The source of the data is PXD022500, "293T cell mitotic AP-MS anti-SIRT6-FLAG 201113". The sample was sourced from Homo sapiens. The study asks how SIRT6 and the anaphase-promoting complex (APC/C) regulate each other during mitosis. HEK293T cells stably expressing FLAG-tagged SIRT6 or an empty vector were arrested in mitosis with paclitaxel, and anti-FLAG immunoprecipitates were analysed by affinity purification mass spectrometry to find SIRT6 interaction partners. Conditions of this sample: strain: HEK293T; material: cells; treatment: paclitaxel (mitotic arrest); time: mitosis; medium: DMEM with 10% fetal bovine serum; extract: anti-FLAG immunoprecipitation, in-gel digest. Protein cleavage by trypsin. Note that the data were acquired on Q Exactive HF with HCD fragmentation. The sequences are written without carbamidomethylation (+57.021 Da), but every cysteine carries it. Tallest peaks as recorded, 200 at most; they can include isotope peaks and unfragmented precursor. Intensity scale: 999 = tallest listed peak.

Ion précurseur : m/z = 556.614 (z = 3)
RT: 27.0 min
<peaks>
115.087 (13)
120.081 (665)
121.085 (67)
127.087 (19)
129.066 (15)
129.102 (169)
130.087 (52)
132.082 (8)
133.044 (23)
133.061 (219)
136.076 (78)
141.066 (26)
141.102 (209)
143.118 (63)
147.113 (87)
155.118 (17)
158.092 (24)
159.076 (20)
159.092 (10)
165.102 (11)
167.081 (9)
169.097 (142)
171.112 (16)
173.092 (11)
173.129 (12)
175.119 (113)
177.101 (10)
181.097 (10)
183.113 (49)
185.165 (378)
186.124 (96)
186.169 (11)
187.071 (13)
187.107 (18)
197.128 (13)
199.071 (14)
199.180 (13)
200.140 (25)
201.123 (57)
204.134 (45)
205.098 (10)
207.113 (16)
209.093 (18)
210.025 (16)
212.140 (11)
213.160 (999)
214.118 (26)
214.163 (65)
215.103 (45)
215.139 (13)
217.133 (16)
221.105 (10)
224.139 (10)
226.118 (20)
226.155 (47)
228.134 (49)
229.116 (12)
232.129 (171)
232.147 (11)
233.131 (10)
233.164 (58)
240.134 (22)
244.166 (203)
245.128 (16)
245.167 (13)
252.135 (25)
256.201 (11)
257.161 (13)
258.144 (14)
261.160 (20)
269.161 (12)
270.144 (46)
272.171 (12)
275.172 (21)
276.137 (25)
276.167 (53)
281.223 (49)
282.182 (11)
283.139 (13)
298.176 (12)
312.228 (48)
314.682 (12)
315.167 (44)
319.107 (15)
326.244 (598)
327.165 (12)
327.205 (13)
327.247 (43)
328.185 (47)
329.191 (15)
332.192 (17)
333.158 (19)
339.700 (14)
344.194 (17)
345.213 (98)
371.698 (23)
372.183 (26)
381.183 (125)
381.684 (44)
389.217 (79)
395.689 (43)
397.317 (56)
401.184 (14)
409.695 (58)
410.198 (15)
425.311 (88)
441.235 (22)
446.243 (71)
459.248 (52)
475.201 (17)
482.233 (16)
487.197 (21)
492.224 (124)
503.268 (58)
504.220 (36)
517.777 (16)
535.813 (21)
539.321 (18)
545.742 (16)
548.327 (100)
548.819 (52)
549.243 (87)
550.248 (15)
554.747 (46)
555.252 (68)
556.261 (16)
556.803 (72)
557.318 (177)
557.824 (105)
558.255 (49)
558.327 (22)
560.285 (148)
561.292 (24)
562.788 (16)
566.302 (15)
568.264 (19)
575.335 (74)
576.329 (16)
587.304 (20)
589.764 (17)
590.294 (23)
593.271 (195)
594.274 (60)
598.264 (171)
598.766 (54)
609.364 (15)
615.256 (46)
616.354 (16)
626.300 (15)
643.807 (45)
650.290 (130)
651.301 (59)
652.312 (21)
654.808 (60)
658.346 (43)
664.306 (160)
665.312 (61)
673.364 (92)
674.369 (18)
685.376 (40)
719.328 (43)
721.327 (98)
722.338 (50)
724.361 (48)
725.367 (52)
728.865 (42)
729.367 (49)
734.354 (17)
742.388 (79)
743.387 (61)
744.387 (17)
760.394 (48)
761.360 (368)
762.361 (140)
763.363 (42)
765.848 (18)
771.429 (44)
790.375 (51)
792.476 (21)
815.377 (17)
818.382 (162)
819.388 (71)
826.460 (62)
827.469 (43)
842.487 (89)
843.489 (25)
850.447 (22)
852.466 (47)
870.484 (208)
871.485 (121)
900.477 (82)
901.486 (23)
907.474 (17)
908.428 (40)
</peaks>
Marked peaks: no ion series assigned
Best hit: unidentified